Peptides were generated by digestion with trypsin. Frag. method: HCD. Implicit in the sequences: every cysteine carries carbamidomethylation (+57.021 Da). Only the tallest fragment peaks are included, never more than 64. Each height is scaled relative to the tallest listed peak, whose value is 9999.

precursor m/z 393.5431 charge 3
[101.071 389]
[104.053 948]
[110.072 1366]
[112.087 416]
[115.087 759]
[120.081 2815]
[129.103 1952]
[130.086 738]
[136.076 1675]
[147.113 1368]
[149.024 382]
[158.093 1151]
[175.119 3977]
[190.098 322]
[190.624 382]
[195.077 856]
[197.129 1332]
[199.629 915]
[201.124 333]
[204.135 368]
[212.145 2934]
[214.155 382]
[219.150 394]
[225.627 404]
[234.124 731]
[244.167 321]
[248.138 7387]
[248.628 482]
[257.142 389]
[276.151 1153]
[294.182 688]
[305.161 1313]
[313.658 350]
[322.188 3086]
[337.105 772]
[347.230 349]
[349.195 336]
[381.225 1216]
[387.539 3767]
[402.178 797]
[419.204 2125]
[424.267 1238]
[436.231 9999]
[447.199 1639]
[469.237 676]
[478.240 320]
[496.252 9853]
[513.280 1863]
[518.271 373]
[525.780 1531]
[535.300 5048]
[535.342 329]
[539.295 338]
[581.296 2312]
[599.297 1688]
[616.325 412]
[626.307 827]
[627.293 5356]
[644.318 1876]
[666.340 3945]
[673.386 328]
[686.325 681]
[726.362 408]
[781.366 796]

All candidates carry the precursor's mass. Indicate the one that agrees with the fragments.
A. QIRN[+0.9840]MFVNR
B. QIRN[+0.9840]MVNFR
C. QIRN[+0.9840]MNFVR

It's B: QIRN[+0.9840]MVNFR. b and y ions matched: 10 for A, 12 for B and 10 for C.

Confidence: 99%
Identified fragments:
mz,ion
436.23,y3
496.25,b4-NH3
248.14,b4-H2O++
627.29,b5-NH3
535.30,y4
175.12,y1
666.34,y5
387.54,prec-H2O+++
322.19,y2
120.08,F immonium
419.20,y3-NH3
644.32,b5
513.28,b4
525.78,y8++
305.16,y2-NH3
381.23,b3-NH3
158.09,y1-NH3
104.05,M immonium
199.63,b3++
626.31,b5-H2O
781.37,y6
469.24,y7++
248.63,b4-NH3++
112.09,R-NH3 immonium
616.33,a5
726.36,b6-NH3
101.07,a1
257.14,b4++
190.62,b3-H2O++
214.16,a2
518.27,y4-NH3
313.66,b5-H2O++